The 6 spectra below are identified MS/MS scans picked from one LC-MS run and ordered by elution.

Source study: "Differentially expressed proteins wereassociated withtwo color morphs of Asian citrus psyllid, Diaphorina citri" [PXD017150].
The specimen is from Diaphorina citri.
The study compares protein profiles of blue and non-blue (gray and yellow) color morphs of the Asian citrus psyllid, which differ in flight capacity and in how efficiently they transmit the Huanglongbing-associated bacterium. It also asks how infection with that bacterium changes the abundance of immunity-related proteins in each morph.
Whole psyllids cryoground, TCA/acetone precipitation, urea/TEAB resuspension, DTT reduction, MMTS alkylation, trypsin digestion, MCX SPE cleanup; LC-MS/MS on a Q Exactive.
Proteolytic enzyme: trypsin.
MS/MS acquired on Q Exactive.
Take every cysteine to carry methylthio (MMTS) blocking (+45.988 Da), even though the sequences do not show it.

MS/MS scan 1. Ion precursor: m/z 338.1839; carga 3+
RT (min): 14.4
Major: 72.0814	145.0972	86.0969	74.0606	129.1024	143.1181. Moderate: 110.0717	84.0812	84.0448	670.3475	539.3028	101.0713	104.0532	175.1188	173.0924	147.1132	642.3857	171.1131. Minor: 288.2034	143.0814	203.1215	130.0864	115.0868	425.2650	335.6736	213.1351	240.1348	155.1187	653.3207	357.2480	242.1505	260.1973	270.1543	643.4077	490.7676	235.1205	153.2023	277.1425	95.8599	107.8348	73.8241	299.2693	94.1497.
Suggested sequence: TAAVMNHLR
Chance of being right: 0.99
Share of listed intensity explained: 68% | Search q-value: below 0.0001 | Measured neutral mass: 1011.530 Da
Marked peaks:
72.08: imm V
74.06: a1
86.10: imm L/I
104.05: imm M
110.07: imm H
115.09: int AA-CO
143.08: int AA
143.12: int AV-CO
145.10: a2
171.11: int AV
173.09: b2
175.12: y1
213.14: y3++
242.15: int AAV
270.15: y4++
288.20: y2
335.67: y5++
425.27: y3
539.30: y4
653.32: y5-NH3
670.35: y5

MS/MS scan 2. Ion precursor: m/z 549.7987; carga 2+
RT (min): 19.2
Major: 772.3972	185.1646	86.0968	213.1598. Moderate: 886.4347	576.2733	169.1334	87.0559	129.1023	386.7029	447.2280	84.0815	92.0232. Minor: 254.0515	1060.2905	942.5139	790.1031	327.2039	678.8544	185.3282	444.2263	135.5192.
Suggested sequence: VLNPVESQGR
Chance of being right: 0.90
Share of listed intensity explained: 72% | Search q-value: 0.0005 | Measured neutral mass: 1097.583 Da
Marked peaks:
86.10: imm L/I
87.06: imm N
185.16: a2
213.16: b2
327.20: b3
386.70: y7++
447.23: y4
576.27: y5
772.40: y7
886.43: y8

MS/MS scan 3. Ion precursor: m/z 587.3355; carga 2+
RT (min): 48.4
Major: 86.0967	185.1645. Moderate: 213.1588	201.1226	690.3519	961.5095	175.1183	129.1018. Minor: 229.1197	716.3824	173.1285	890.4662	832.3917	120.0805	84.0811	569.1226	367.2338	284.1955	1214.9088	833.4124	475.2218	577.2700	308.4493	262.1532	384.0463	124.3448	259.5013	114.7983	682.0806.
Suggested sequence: VLATVIWESR
Chance of being right: 0.99
Share of listed intensity explained: 70% | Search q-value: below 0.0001 | Measured neutral mass: 1172.656 Da
Marked peaks:
86.10: imm L/I
173.13: int TV-CO
175.12: y1
185.16: a2
201.12: int TV
213.16: b2
262.15: y2
284.20: b3
367.23: b4-H2O
577.27: y4
690.35: y5
890.47: y7
961.51: y8

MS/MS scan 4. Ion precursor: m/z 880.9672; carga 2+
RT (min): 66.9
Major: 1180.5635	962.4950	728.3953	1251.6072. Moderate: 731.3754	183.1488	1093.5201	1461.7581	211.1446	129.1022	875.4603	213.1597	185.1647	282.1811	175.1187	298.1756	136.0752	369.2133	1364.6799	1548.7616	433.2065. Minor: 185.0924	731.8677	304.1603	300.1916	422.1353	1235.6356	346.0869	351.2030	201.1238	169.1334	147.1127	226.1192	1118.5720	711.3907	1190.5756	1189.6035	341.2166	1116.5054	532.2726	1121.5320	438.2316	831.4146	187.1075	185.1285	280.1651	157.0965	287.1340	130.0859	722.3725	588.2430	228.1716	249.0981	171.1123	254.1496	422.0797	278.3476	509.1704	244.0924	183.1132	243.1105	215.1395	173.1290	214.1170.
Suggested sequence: LVSPLASMSFPVVEER
Chance of being right: 0.99
Share of listed intensity explained: 71% | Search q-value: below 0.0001 | Measured neutral mass: 1759.920 Da
Marked peaks:
157.10: int SP-CO
175.12: y1
183.15: int PL-CO
185.09: int SP
185.13: int LA
185.16: a2
187.11: int VS
211.14: int PL
213.16: b2
280.17: int SPL-H2O
282.18: b3-H2O
287.13: y2-NH3
298.18: int SPL
300.19: b3
304.16: y2
369.21: int SPLA
433.21: y3
532.27: y4
722.37: y13-H2O++
728.40: y6
731.38: y13++
875.46: y7
962.50: y8
1093.52: y9
1180.56: y10
1251.61: y11
1364.68: y12
1461.76: y13
1548.76: y14

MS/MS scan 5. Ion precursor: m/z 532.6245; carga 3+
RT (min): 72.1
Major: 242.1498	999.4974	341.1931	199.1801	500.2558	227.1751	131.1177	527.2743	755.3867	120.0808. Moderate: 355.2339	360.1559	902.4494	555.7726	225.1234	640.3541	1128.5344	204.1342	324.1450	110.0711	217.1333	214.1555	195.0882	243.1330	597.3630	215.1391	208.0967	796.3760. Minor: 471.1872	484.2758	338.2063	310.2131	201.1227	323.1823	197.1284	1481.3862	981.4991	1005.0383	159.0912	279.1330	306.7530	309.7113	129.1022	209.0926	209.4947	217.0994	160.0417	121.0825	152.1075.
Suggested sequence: LQLLEPFDIWHGK
Chance of being right: 0.99
Share of listed intensity explained: 83% | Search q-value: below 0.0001 | Measured neutral mass: 1594.852 Da
Marked peaks:
110.07: imm H
120.08: imm F
121.08: imm F 13C
129.10: y1-H2O
159.09: imm W
195.09: int HG
199.18: int LL-CO
204.13: y2
214.16: a2
215.14: int LE-CO
225.12: b2-NH3
227.18: int LL
242.15: b2
243.13: int LE
323.18: y3-H2O
324.15: int WH
338.21: b3-NH3
341.19: y3
355.23: b3
360.16: int PFD
484.28: int QLLE
500.26: y8++
527.27: y4
555.77: y9-H2O++
597.36: b5
640.35: y5
755.39: y6
796.38: int PFDIWH
902.45: y7
981.50: y8-H2O
999.50: y8
1128.53: y9

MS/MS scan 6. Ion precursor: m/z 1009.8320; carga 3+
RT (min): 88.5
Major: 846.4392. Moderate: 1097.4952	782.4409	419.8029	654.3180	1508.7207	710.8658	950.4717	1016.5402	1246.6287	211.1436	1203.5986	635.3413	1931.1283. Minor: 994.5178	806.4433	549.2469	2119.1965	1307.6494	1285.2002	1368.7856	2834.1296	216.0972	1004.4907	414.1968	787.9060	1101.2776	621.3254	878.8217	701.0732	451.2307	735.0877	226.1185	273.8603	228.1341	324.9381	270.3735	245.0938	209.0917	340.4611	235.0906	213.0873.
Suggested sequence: AIHEALDAEM[Oxidation]PLIVCITEGIPQLDM[Oxidation]VK
Chance of being right: 0.90
Share of listed intensity explained: 56% | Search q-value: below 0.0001 | Measured neutral mass: 3026.474 Da
Marked peaks:
211.14: int PL
226.12: b4++
245.09: int M[Oxidation]P
451.23: b4
549.25: b10++
621.33: y5
635.34: b6
654.32: b12++
710.87: b13++
782.44: y7-CH4SO
846.44: y7
950.47: b9
1016.54: y9
1097.50: b10
1246.63: y11
1307.65: b12
1508.72: y13